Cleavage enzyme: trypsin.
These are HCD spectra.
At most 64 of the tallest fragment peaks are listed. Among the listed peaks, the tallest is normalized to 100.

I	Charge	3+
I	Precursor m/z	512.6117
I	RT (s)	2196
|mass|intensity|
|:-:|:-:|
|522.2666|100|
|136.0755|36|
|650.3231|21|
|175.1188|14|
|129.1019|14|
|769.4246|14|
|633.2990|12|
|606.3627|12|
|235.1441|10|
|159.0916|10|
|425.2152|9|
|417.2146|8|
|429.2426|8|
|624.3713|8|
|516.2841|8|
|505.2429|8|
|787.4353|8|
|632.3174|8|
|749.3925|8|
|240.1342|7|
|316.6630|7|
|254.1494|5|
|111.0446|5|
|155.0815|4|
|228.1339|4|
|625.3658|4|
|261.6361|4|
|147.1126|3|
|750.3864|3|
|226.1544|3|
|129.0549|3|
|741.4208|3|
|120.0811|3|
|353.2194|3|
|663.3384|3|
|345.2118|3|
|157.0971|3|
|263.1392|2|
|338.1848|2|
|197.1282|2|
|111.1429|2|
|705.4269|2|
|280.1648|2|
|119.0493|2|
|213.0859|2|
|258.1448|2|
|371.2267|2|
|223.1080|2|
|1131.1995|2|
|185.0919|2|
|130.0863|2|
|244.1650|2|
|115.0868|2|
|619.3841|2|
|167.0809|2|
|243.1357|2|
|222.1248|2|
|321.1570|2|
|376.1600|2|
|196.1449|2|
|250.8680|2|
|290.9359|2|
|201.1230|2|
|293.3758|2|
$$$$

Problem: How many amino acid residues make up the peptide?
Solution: 13 residues long.

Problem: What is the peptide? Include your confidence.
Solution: Q[Deamidated]KLPGVYVQPSYR
P(correct): 99%

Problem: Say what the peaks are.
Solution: 175.12 -> y1, 338.18 -> y2, 425.22 -> y3, 522.27 -> y4, 261.64 -> y4(2+), 650.32 -> y5, 749.39 -> y6, 258.14 -> b2, 371.23 -> b3, 624.37 -> b6, 787.44 -> b7, 321.16 -> y2-NH3, 505.24 -> y4-NH3, 632.32 -> y5-H2O, 633.30 -> y5-NH3, 316.66 -> y5-H2O(2+), 240.13 -> b2-H2O, 353.22 -> b3-H2O, 254.15 -> b5-H2O(2+), 606.36 -> b6-H2O, 769.42 -> b7-H2O, 129.10 -> int(GV-CO), 155.08 -> int(PG), 157.10 -> int(GV), 167.08 -> int(PS-H2O), 185.09 -> int(PS), 228.13 -> int(VQ), 235.14 -> int(VY-CO), 263.14 -> int(VY), 417.21 -> int(PGVY), 516.28 -> int(PGVYV), 136.08 -> imm(Y)

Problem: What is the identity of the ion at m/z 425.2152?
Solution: The peak at m/z 425.2152 is y3: the last 3 residues (SYR), charge 1+.